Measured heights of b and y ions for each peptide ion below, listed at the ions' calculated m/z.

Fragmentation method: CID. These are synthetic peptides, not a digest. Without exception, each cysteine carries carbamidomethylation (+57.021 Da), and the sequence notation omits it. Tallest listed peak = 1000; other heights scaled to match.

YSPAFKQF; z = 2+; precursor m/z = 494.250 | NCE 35
166.09 20 = y1
251.10 160 = b2
369.20 1000 = y6 2+
411.71 20 = b7 2+
412.72 20 = y7 2+
419.19 20 = b4
422.24 20 = y3
566.26 20 = b5
569.31 50 = y4
640.35 20 = y5
694.36 10 = b6
737.40 400 = y6
822.41 30 = b7
824.43 10 = y7

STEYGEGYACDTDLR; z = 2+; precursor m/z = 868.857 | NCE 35
288.20 70 = y2
318.13 20 = b3
403.23 60 = y3
425.69 10 = y7 2+
481.19 40 = b4
504.28 60 = y4
507.22 20 = y8 2+
535.73 20 = y9 2+
538.21 20 = b5
619.30 100 = y5
628.76 40 = y11 2+
667.26 60 = b6
710.30 220 = y12 2+
724.28 40 = b7
774.82 140 = y13 2+
779.34 310 = y6
825.34 80 = y14 2+
850.37 1000 = y7
887.34 90 = b8
958.38 90 = b9
1013.44 150 = y8
1070.46 330 = y9
1118.41 60 = b10
1199.50 90 = y10
1233.44 30 = b11
1256.52 240 = y11
1334.48 40 = b12
1419.58 70 = y12
1449.51 40 = b13
1562.60 40 = b14

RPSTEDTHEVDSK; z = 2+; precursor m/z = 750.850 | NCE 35
234.14 214 = y2
254.16 161 = b2
349.17 143 = y3
448.24 214 = y4
462.71 107 = b8 2+
527.23 375 = b9 2+
571.28 107 = b5
577.28 428 = y5
634.28 1000 = b11 2+
672.80 18 = y12 2+
677.80 447 = b12 2+
686.31 964 = b6
714.34 107 = y6
787.36 71 = b7
815.39 536 = y7
924.42 196 = b8
930.42 89 = y8
1053.46 357 = b9
1152.53 268 = b10
1247.54 250 = y11
1267.55 536 = b11
1344.59 125 = y12

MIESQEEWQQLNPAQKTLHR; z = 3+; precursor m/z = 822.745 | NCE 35
245.13 10 = b2
374.17 30 = b3
475.78 40 = y8 2+
526.31 10 = y4
532.80 50 = y9 2+
589.27 40 = b5
653.37 50 = y11 2+
654.40 20 = y5
717.40 60 = y12 2+
718.31 30 = b6
782.46 20 = y6
810.44 130 = y13 2+
847.35 10 = b7
874.96 150 = y14 2+
939.48 260 = y15 2+
950.55 10 = y8
1003.51 90 = y16 2+
1047.03 470 = y17 2+
1111.55 1000 = y18 2+
1146.56 20 = b19 2+
1168.09 90 = y19 2+
1402.63 10 = b11

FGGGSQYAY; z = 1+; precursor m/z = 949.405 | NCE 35
406.17 36 = b5
416.18 12 = y3
534.23 193 = b6
544.24 48 = y4
631.27 24 = y5
688.29 24 = y6
697.29 434 = b7
745.32 72 = y7
768.33 1000 = b8
802.34 24 = y8

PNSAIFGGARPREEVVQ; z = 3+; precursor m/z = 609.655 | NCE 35
212.10 70 = b2
299.14 30 = b3
370.17 20 = b4
483.26 10 = b5
542.30 10 = y9 2+
570.81 20 = y10 2+
599.32 80 = y11 2+
603.30 10 = y5
672.85 230 = y12 2+
677.35 20 = b13 2+
687.35 10 = b7
729.40 260 = y13 2+
741.88 10 = b14 2+
764.92 150 = y14 2+
791.41 70 = b15 2+
808.43 1000 = y15 2+
840.94 330 = b16 2+
856.45 170 = y7
865.45 530 = y16 2+

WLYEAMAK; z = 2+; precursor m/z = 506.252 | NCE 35
210.62 10 = y4 2+
218.15 20 = y2
300.17 240 = b2
349.19 20 = y3
420.23 30 = y4
463.23 40 = b3
549.27 80 = y5
592.28 10 = b4
712.33 1000 = y6
825.42 70 = y7

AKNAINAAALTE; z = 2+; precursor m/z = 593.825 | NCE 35
200.14 20 = b2
249.11 480 = y2
362.19 150 = y3
385.22 40 = b4
413.23 40 = b9 2+
433.23 170 = y4
469.77 70 = b10 2+
498.30 450 = b5
504.27 150 = y5
520.30 500 = b11 2+
558.31 40 = y11 2+
575.30 200 = y6
612.35 100 = b6
683.38 140 = b7
689.35 360 = y7
754.42 390 = b8
802.43 60 = y8
825.46 420 = b9
938.54 1000 = b10
987.51 50 = y10
1039.59 200 = b11

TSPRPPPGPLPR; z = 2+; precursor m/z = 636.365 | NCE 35
272.17 30 = y2
318.68 20 = b6 2+
367.22 40 = y7 2+
415.75 200 = y8 2+
442.24 280 = b4
482.31 20 = y4
493.80 10 = y9 2+
500.78 10 = b10 2+
539.29 30 = b5
542.32 160 = y10 2+
585.84 40 = y11 2+
733.44 70 = y7
790.42 40 = b8
830.49 1000 = y8
1000.56 160 = b10
1097.61 20 = b11

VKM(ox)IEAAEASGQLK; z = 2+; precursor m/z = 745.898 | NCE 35
228.17 94 = b2
260.20 62 = y2
375.21 94 = b3
388.26 31 = y3
402.22 62 = y8 2+
444.73 62 = b8 2+
445.28 281 = y4
488.29 156 = b4
532.31 562 = y5
603.35 406 = y6
616.30 125 = b12 2+
617.33 438 = b5
632.32 188 = y12 2+
672.85 125 = b13 2+
688.37 531 = b6
696.36 719 = y13 2+
732.39 531 = y7
759.41 156 = b7
803.43 1000 = y8
874.46 969 = y9
888.45 188 = b8
959.49 312 = b9
1003.51 844 = y10
1046.52 438 = b10
1116.59 750 = y11
1231.60 156 = b12
1263.62 969 = y12
1344.68 188 = b13